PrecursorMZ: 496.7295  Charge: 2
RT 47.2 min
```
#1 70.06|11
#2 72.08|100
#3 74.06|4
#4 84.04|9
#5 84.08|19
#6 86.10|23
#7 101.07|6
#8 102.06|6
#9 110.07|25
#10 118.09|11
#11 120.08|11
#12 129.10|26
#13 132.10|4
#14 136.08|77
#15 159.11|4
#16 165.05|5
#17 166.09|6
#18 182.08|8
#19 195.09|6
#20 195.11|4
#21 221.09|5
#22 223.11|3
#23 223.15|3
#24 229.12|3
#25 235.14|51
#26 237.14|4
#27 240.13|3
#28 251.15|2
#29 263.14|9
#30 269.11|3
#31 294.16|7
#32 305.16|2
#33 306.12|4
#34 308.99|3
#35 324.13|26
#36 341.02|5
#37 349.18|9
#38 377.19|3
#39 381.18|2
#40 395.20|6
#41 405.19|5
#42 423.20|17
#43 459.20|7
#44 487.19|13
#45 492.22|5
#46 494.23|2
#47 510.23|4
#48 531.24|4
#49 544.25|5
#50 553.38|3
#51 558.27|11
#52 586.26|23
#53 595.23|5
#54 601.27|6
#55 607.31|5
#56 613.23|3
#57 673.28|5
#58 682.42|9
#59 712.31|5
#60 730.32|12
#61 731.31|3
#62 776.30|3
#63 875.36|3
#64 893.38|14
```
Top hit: VYEGHVSCV (confidence 90%) or VYEGMASHV (confidence 10%)
The fragments do not clearly separate these candidates.
Molecular formula: C43H65N11O14S
Calculated monoisotopic mass: 991.4433 Da
Bonds covered: 7 of 8
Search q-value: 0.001
Precursor neutral mass: 991.444 Da
Assigned peaks, taking the likeliest candidate: 72.08 -> imm V; 136.08 -> imm Y; 235.14 -> a2; 324.13 -> int EGH; 110.07 -> imm H; 586.26 -> b5; 423.20 -> int EGHV; 893.38 -> y8; 487.19 -> int YEGH; 730.32 -> y7; 558.27 -> a5; 118.09 -> y1; 84.04 -> imm E-H2O; 263.14 -> b2; 294.16 -> int GHV; 195.09 -> int GH; 601.27 -> y6; 102.06 -> imm E; 221.09 -> y2; 712.31 -> y7-H2O; 544.25 -> y5; 237.14 -> int HV; 306.12 -> int EGH-H2O; 875.36 -> b8; 381.18 -> int GHVS

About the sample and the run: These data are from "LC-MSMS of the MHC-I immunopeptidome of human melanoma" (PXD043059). The specimen is from Homo sapiens. Conditions of this sample: extract: MHC class I immunoprecipitated peptides. The analysis was done without digesting the sample with a protease. For these measurements the instrument was orbitrap.